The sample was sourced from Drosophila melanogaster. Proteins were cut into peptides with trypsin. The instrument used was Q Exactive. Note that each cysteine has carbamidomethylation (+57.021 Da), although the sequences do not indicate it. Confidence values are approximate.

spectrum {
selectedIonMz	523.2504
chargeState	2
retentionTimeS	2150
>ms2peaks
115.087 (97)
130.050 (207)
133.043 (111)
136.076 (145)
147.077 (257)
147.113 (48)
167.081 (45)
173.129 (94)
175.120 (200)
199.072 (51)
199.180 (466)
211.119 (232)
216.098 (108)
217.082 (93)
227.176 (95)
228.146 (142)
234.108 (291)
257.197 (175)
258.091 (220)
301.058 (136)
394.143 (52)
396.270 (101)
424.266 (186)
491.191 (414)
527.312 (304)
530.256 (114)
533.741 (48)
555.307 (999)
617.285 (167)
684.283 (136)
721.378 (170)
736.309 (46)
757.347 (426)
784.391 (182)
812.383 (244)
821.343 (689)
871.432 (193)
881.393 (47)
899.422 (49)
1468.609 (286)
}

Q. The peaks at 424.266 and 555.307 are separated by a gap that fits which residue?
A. The residue matching the gap of 131.041 is methionine (M), residue mass 131.040.

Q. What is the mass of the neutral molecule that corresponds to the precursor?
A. 1044.486 Da, the result of (m/z minus 1.00728) times 2.

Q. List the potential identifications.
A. ARPVMPCSQ
Match confidence: 99%

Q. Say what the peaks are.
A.
  147.077 y1
  234.108 y2
  394.143 y3
  491.191 y4
  228.146 b2
  424.266 b4
  555.307 b5
  812.383 b7
  899.422 b8
  130.050 y1-NH3
  216.098 y2-H2O
  217.082 y2-NH3
  211.119 b2-NH3
  396.270 a4
  527.312 a5
  784.391 a7
  871.432 a8
  258.091 internal PC
  133.043 C(cam) immonium

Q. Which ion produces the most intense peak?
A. The identity of the m/z 555.307 peak is b5: the first 5 residues (ARPVM), charge 1+.